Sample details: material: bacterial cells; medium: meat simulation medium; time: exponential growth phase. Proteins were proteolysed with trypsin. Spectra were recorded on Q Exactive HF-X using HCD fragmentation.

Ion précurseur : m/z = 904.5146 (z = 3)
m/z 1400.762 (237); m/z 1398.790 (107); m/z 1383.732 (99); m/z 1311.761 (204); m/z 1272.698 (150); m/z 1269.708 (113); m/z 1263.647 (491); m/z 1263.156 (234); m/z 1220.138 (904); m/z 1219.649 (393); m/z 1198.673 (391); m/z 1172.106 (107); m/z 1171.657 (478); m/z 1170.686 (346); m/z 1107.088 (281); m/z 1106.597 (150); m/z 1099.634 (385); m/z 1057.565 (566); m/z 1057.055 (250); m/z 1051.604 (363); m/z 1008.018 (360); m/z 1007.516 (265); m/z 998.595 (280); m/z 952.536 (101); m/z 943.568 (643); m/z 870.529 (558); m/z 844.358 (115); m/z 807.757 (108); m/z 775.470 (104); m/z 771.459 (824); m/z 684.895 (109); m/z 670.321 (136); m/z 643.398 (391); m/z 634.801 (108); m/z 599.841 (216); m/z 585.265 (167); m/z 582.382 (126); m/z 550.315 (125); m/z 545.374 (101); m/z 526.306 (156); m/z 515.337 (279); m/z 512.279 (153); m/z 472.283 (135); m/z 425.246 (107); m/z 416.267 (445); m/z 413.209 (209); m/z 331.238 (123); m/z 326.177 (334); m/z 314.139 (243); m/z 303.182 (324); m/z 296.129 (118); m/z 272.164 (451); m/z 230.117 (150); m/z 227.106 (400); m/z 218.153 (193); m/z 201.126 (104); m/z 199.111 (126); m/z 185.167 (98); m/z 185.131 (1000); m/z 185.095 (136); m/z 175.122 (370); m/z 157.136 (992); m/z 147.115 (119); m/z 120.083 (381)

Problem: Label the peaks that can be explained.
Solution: imm(F) (120.08), y1+ (147.12), a2+ (185.17), y2-NH3+ (201.13), y2+ (218.15), internal GAT (230.12), y3+ (331.24), y9++ (472.28), b10++ (526.31), y5+ (545.37), b5+ (582.38), b11++ (599.84), b13++ (684.90), y7+ (775.47), y9+ (943.57), b9+ (952.54), b10+ (1051.60), y21-NH3++ (1057.06), y21-NH3++ 13C (1057.57), a11+ (1170.69), y11+ (1171.66), b11+ (1198.67), y12+ (1272.70), b12+ (1311.76), y14-NH3+ (1383.73), y14+ (1400.76)

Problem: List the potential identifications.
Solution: LVNVRPGDTVFIGATNNPATETLLAK
Posterior probability: 90%
Looks chimeric with: ALSPEVVGEEHYEVATQVQQVLQR, charge 3, m/z 903.81; its peaks: y1+ (175.12), b2+ (185.13), b3+ (272.16), y2+ (303.18), y3+ (416.27), y4+ (515.34), y5+ (643.40), y6+ (771.46), y7+ (870.53), y8+ (998.60), y9+ (1099.63), y12+ (1398.79)